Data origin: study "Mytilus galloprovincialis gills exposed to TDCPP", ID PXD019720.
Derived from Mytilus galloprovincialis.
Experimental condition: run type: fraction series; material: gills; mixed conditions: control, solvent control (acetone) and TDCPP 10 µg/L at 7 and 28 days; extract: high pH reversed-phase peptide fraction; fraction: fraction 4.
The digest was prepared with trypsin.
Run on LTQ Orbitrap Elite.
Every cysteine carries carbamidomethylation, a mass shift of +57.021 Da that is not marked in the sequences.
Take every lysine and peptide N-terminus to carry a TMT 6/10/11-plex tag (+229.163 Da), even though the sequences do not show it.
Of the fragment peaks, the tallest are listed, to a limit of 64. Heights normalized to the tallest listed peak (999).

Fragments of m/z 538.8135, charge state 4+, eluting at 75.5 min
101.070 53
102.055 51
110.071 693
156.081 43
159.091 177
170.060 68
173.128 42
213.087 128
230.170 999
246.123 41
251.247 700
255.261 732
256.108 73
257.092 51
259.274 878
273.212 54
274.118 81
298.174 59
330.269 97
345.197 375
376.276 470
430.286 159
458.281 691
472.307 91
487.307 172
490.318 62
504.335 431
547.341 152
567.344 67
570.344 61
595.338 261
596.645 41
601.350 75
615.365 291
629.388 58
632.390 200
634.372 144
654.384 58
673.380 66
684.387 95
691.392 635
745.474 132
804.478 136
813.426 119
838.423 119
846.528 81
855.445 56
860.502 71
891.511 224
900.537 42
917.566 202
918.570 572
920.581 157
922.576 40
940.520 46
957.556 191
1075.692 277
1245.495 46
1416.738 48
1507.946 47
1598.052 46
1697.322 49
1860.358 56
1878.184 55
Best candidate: DLHENKPDLQQK
Assignment confidence: 0.99
Alternative assignments: none
Modified residues: only the fixed ones; Elemental formula: C86[13C]12H161N22[15N]3O28; Calculated mass: 2151.2257 Da; Explained intensity: 46%; From protein: Nesprin-1 (MGAL_10B088968, A0A8B6F2T3); Taxon: Mytilus galloprovincialis; Observed mass: 2151.225 Da
What each peak is: imm(Q) (101.070), imm(E) (102.055), imm(H) (110.071), intact tag (230.170), b3^2 (298.174), b1 (345.197), y1 (376.276), a2 (430.286), b2 (458.281), y2-17 (487.307), y2 (504.335), a3 (567.344), internal KPD (570.344), b3 (595.338), internal ENK (601.350), y3-17 (615.365), y3 (632.390), internal NKPD (684.387), y4 (745.474), b5 (838.423), y5 (860.502), y6-17 (940.520), y6 (957.556)